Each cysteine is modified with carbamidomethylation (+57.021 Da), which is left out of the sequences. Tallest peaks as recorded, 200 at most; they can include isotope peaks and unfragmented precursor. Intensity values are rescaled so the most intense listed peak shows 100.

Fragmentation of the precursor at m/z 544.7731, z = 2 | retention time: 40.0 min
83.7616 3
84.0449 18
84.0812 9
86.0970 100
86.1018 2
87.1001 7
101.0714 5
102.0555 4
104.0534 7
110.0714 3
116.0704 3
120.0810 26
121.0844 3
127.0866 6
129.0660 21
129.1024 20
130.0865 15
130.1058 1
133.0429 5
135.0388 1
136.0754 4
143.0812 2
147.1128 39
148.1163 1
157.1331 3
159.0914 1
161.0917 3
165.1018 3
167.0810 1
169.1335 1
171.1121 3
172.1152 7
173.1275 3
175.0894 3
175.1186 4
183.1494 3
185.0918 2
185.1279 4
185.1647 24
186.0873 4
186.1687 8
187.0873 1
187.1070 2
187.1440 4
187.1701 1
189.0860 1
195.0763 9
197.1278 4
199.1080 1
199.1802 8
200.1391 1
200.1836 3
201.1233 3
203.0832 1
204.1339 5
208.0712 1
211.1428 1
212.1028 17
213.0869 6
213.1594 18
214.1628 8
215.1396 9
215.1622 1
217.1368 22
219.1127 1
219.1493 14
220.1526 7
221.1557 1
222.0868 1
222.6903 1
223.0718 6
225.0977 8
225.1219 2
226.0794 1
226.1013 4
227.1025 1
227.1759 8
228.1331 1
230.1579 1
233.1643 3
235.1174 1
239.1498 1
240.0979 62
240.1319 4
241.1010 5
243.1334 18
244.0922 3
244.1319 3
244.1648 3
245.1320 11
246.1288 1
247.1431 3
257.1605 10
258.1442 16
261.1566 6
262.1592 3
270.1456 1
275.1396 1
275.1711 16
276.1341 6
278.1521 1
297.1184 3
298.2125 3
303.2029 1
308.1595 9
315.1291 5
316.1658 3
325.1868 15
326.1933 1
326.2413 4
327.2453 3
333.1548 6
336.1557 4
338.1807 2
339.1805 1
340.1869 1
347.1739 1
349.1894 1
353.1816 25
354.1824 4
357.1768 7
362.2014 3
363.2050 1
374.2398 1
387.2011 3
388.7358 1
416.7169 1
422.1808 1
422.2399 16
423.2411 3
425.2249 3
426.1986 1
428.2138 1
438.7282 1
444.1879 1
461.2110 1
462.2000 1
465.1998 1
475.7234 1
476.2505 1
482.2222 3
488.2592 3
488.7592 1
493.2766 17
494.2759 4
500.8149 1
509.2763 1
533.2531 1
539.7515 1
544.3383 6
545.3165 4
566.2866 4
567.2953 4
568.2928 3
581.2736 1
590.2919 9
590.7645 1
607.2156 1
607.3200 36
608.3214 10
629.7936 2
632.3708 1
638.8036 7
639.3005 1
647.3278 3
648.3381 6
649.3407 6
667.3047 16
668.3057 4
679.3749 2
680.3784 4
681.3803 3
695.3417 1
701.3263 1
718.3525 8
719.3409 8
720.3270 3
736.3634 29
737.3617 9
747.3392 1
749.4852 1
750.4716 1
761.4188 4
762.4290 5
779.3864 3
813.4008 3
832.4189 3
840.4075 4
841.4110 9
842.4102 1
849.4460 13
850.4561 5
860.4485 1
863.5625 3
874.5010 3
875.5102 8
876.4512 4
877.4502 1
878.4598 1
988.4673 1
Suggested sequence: (-17.03)-QQLENAFQK (confidence 99%)
PTMs: cyclisation to pyroglutamate on the N-terminus
Molecular formula: C48H73N13O16
Mass error: +1.7 ppm
Share of listed intensity explained: 59%
Cleavages seen: 7 of 8
Source protein: Alcohol dehydrogenase (PSYICH_LOCUS8576, A0A9P0CYU8)
Location: 72-80
Taxon: Psylliodes chrysocephalus
Order taken from the database: Q1-Q2
Marked peaks: 147.11: y1, 275.17: y2, 422.24: y3, 493.28: y4, 247.14: y4²⁺, 607.32: y5, 736.36: y6, 849.45: y7, 425.22: y7²⁺, 240.10: b2, 353.18: b3, 482.22: b4, 667.30: b6, 129.10: y1-H2O, 130.09: y1-NH3, 257.16: y2-H2O, 258.14: y2-NH3, 476.25: y4-NH3, 590.29: y5-NH3, 718.35: y6-H2O, 719.34: y6-NH3, 832.42: y7-NH3, 416.72: y7-NH3²⁺, 222.09: b2-H2O, 223.07: b2-NH3, 336.16: b3-NH3, 465.20: b4-NH3, 84.04: a1, 212.10: a2, 325.19: a3, 186.09: internal NA, 215.14: internal LE-CO, 219.11: internal AF, 225.12: internal LE-H2O, 243.13: internal LE, 244.09: internal EN, 276.13: internal FQ, 297.12: internal ENA-H2O, 315.13: internal ENA, 333.15: internal NAF, 347.17: internal AFQ, 357.18: internal LEN, 428.21: internal LENA, 461.21: internal NAFQ, 462.20: internal ENAF, 84.08: K-NH3 immonium, 86.10: L/I immonium, 101.07: Q immonium, 102.06: E immonium, 120.08: F immonium, 87.10: L/I immonium isotope, 121.08: F immonium isotope, 130.11: y1-H2O isotope, 148.12: y1 isotope, 241.10: b2 isotope, 326.19: a3 isotope, 354.18: b3 isotope, 423.24: y3 isotope, 494.28: y4 isotope, 608.32: y5 isotope, 668.31: b6 isotope, 737.36: y6 isotope, 850.46: y7 isotope

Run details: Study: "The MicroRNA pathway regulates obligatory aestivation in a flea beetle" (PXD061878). Sampled organism(s): Psylliodes chrysocephalus. Conditions of this sample: material: whole body, adult females (pool of 4). Cleavage enzyme: trypsin. Run on Q Exactive, fragmented with HCD.